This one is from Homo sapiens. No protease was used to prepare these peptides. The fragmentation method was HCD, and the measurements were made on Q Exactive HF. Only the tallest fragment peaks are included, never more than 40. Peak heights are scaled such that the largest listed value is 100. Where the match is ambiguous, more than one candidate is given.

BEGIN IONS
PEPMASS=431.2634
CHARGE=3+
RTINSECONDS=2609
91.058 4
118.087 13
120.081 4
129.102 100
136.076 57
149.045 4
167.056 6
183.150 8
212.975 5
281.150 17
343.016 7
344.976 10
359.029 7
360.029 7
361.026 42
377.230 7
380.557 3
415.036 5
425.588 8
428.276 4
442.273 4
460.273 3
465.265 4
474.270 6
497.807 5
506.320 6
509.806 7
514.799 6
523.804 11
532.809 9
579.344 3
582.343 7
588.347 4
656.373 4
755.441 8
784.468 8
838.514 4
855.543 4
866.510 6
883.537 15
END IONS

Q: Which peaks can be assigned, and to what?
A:
* 118.087 = y1 +V
* 281.150 = y2 +Y
* 532.809 = y9(2+)
* 582.343 = y10(2+) +V
* 883.537 = b8
* 442.273 = b8(2+)
* 506.320 = b9(2+) +K
* 523.804 = y9-18(2+)
* 866.510 = b8-17
* 497.807 = b9-17(2+)
* 855.543 = a8
* 425.588 = precursor-17(3+)
* 136.076 = Y immonium

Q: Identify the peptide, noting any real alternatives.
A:
  KVLRESGLKYV (confidence 99%)

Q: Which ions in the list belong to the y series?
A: y1, y2, y9 and y10.

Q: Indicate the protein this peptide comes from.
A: Flavin reductase (NADPH) (BLVRB, P30043), residues 137 to 147.

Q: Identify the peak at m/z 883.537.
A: m/z 883.537 = b8; the first 8 residues (KVLRESGL), charge 1+.

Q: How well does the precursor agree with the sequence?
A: By calculation the m/z is 431.2626, which means an error of +1.9 ppm.